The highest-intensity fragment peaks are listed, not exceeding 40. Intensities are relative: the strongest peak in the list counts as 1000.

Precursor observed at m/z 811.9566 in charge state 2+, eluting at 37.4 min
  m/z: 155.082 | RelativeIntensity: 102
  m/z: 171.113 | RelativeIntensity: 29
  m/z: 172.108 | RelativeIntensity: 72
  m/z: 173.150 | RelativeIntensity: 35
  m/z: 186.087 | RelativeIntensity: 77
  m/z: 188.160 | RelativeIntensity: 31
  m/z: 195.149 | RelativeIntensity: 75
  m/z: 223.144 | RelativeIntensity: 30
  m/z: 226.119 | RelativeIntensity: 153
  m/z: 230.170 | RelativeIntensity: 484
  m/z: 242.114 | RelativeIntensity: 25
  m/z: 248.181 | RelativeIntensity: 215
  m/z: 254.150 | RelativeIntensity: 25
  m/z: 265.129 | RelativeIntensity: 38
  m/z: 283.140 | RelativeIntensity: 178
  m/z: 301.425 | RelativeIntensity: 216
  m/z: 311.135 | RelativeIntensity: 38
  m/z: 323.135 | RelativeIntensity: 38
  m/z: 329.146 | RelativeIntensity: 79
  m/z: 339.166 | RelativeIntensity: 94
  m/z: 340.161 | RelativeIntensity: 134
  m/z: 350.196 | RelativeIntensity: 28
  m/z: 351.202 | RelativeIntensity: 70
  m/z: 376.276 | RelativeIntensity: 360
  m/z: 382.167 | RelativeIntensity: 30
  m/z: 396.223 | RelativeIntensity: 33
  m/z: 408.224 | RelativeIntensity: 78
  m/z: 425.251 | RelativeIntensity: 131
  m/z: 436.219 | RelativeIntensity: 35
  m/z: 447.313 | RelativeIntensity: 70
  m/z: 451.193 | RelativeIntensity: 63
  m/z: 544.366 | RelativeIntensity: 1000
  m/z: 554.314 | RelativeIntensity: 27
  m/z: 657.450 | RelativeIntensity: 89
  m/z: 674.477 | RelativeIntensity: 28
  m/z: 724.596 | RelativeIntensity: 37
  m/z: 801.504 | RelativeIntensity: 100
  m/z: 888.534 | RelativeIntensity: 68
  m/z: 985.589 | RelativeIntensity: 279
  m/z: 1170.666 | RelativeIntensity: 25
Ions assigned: {"b2": 155.082, "int GL": 171.113, "int QG": 186.087, "int PQ": 226.119, "cleaved tag": 230.170, "int PSG": 242.114, "b3-H2O": 265.129, "b3": 283.140, "b4-NH3": 323.135, "int PSGS": 329.146, "b4": 340.161, "y1": 376.276, "int PQGL": 396.223, "b5-NH3": 436.219, "y2": 447.313, "y3": 544.366, "y4": 657.450, "y6": 801.504, "y7": 888.534, "y8": 985.589, "y10": 1170.666}
Best candidate: GPQGLGQPSGSLPAK[+229.1629] (high)
Modified residues: a TMT 6/10/11-plex tag on K15 | Chemical formula: C68[13C]4H120N19[15N]O22 | Mass error: -0.3 ppm | Share of listed intensity explained: 72% | Cleavages seen: 11 of 14 | From protein: Protein bassoon (Bsn, O88737) | Organism: Mus musculus | Neutral mass: 1621.899 Da | Residues the ladder does not order: G1-P2, G6-Q7, G10-S11

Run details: Sample species: Mus musculus. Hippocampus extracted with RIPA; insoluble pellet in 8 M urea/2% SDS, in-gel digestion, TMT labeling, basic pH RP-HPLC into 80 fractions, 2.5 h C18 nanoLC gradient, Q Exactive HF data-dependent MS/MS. Recorded for this sample: run type: fraction series; material: hippocampus; time: 12 months of age; extract: RIPA-insoluble fraction (8 M urea, 2% SDS); tmt mix: wild type and N40K transgenic; fraction: 35. Enzyme used for proteolysis: trypsin. Instrument: Q Exactive HF (fragmentation by HCD).